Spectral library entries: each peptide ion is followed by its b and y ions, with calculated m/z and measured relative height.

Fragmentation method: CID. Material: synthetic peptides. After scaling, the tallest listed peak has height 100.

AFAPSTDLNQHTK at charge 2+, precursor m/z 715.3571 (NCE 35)
219.113 <2> b2
290.150 <3> b3
385.219 <2> y3
478.743 <1> y8++
513.278 <3> y4
522.259 <2> y9++
570.786 <100> y10++
575.282 <1> b6
606.304 <45> y11++
627.321 <5> y5
642.304 <1> b12++
679.839 <4> y12++
690.309 <3> b7
740.405 <6> y6
803.393 <2> b8
855.432 <5> y7
956.480 <4> y8
1043.512 <4> y9
1045.495 <2> b10
1140.564 <22> y10
1182.554 <3> b11
1211.601 <3> y11
1283.601 <2> b12

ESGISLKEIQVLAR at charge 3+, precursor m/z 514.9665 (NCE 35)
175.119 <3> y1
217.082 <3> b2
229.658 <5> y4++
246.156 <14> y2
274.103 <1> b3
350.229 <8> y6++
359.240 <47> y3
387.187 <5> b4
458.309 <76> y4
474.219 <3> b5
478.798 <35> y8++
479.266 <25> b9++
535.340 <24> y9++
543.295 <9> b10++
578.856 <100> y10++
586.367 <43> y5
587.304 <14> b6
592.830 <5> b11++
635.398 <3> y11++
649.372 <5> b12++
663.909 <22> y12++
699.451 <28> y6
707.425 <4> y13++
715.398 <3> b7
828.494 <4> y7
1069.673 <1> y9

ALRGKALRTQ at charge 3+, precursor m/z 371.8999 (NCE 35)
147.076 <19> y1
171.118 <3> b3++
185.128 <15> b2
199.629 <2> b4++
202.616 <2> y3++
248.124 <8> y2
259.158 <12> y4++
263.677 <33> b5++
294.677 <33> y5++
299.195 <82> b6++
341.230 <46> b3
355.737 <34> b7++
358.724 <19> y6++
387.235 <12> y7++
398.251 <8> b4
404.225 <67> y3
433.788 <30> b8++
465.286 <34> y8++
484.312 <85> b9++
517.309 <100> y4
521.828 <36> y9++
526.346 <67> b5
588.346 <58> y5
597.383 <7> b6

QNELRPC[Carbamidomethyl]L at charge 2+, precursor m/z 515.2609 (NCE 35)
243.109 <8> b2
292.133 <3> y2
369.698 <3> b6++
372.151 <6> b3
389.185 <100> y3
394.210 <3> y6++
449.714 <28> b7++
451.232 <9> y7++
485.235 <7> b4
545.286 <54> y4
641.337 <17> b5
658.370 <21> y5
738.389 <1> b6
787.413 <11> y6
898.420 <2> b7
901.456 <5> y7

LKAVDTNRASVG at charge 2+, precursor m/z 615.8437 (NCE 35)
242.186 <16> b2
313.223 <7> b3
412.292 <8> b4
449.759 <2> b8++
485.277 <6> b9++
489.278 <3> y5
527.319 <26> b5
528.793 <28> b10++
559.302 <18> y11++
578.328 <60> b11++
603.321 <5> y6
704.369 <46> y7
742.409 <1> b7
819.396 <50> y8
898.510 <4> b8
918.464 <36> y9
969.548 <4> b9
989.501 <100> y10
1056.580 <2> b10

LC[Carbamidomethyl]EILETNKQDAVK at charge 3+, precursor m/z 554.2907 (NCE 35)
246.181 <2> y2
274.122 <10> b2
317.218 <2> y3
403.165 <4> b3
452.248 <3> y8++
516.249 <6> b4
573.312 <8> y10++
629.854 <17> y11++
694.375 <100> y12++
758.375 <1> b6
774.390 <38> y13++

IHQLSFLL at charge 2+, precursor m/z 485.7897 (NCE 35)
245.186 <15> y2
251.150 <3> b2
363.700 <10> b6++
379.209 <4> b3
392.254 <7> y3
420.242 <100> b7++
429.248 <4> y7++
479.286 <3> y4
492.293 <4> b4
579.325 <9> b5
720.429 <2> y6
726.393 <36> b6
839.477 <62> b7
857.488 <2> y7